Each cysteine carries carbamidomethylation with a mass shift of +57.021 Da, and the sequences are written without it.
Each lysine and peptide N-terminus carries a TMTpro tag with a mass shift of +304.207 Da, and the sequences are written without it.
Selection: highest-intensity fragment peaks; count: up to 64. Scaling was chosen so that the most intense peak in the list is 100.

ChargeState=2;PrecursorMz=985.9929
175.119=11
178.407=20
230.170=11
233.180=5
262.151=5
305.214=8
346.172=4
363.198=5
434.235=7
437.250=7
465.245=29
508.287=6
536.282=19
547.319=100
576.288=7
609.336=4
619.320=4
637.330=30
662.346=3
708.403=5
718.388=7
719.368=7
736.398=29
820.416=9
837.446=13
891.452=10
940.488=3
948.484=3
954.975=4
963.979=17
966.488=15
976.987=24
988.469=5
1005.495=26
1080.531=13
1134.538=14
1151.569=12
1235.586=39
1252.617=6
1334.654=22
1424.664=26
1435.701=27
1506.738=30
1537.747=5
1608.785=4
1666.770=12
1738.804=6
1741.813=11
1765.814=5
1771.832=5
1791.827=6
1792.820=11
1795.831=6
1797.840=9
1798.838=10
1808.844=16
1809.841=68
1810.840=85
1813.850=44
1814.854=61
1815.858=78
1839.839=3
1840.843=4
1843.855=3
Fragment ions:
- y1+, 175.119
- y2+, 262.151
- y3+, 363.198
- y4+, 434.235
- y5+, 547.319
- y6+, 662.346
- y7+, 719.368
- y8+, 820.416
- y9+, 891.452
- y10+, 1005.495
- y11+, 1134.538
- y12+, 1235.586
- y13+, 1334.654
- y14+, 1435.701
- y15+, 1506.738
- b1+, 465.245
- b2+, 536.282
- b3+, 637.330
- b4+, 736.398
- b5+, 837.446
- b6+, 966.488
- b7+, 1080.531
- b8+, 1151.569
- b9+, 1252.617
- b11+, 1424.664
- b12+, 1537.747
- b13+, 1608.785
- y3-NH3+, 346.172
- y10-NH3+, 988.469
- b3-H2O+, 619.320
- b4-H2O+, 718.388
- b6-H2O+, 948.484
- a1+, 437.250
- a2+, 508.287
- a3+, 609.336
- a4+, 708.403
- precursor-H2O++, 976.987
- intact tag, 305.214
Sequence: CATVTENATGDLATSR, firm, 99%
PTMs: only the fixed ones | Formula: C73[13C]7H136N22[15N]2O31S | Calculated mass: 1969.9700 Da | Precursor mass error: +0.7 ppm | Intensity explained: 54% | Backbone bonds with an ion: 15 of 15 | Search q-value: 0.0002 | Source protein: Kunitz-type protease inhibitor 2 (SPINT2, O43291) | Protein positions: 88-103 | Neutral mass: 1969.971 Da | Stretches of unproven order: none

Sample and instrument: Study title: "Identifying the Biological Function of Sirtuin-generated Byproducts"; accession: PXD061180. Sample origin: Homo sapiens. Conditions of this sample: strain: HCT116; material: cell lysate; extract: soluble fraction after 48-58 °C heat gradient; multiplexed treatments: water control, O-acetyl-ADP-ribose, ADP-ribose, nicotinamide, NAD, AMP (1 mM each). Digestion protease: trypsin. These are HCD spectra acquired on Orbitrap Fusion Lumos.